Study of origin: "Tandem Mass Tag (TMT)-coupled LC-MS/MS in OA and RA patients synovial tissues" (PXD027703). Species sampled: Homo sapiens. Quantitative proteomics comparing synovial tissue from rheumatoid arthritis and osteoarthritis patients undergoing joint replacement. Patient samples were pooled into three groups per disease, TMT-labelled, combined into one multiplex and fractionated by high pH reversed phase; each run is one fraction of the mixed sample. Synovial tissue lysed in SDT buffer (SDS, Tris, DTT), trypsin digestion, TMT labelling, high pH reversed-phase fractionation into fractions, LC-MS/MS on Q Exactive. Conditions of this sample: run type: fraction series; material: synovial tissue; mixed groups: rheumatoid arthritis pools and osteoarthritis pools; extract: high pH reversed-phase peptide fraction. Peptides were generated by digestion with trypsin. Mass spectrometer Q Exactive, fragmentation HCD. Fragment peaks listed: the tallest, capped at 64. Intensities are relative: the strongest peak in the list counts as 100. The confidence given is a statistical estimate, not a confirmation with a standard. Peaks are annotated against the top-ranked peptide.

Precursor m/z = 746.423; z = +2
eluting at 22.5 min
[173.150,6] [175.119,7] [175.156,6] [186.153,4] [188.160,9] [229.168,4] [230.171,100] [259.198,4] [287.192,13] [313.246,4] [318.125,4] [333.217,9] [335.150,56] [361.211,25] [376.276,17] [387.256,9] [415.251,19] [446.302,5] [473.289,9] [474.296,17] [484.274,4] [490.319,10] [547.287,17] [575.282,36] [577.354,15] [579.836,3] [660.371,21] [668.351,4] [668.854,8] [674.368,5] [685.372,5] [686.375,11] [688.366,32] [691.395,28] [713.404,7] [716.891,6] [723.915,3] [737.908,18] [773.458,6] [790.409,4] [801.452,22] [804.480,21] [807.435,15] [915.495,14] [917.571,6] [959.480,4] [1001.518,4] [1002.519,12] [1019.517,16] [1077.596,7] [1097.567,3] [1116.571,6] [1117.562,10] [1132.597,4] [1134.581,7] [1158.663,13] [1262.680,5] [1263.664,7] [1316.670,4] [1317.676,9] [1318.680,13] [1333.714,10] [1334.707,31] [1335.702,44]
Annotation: 376.276 [y1 +K[+229.1629]] | 490.319 [y2 +N] | 577.354 [y3 +S] | 691.395 [y4 +N] | 804.480 [y5 +I] | 917.571 [y6 +I] | 1077.596 [y7 +C[+57.0215]] | 287.192 [b1 +[+229.1629]-G] | 415.251 [b2 +Q] | 575.282 [b3 +C[+57.0215]] | 688.366 [b4 +I] | 801.452 [b5 +I] | 915.495 [b6 +N] | 1002.519 [b7 +S] | 1116.571 [b8 +N] | 473.289 [y2-NH3] | 674.368 [y4-NH3] | 259.198 [a1] | 387.256 [a2] | 547.287 [a3] | 660.371 [a4] | 773.458 [a5] | 737.908 [precursor-NH3++] | 230.171 [tag ion]
Shortlist:
#1 [+229.1629]-GQC[+57.0215]IINSNK[+229.1629] - 99%
Modified residues: a TMT 6/10/11-plex tag on the N-terminus, carbamidomethylation on C3 and a TMT 6/10/11-plex tag on K9
Chemical formula: C57[13C]8H112N16[15N]2O19S
Monoisotopic mass: 1490.8281 Da
Share of listed intensity explained: 52%
From protein: Afamin (AFM, P43652)
Protein positions: 311-319
Taxon: Homo sapiens
Observed mass: 1490.831 Da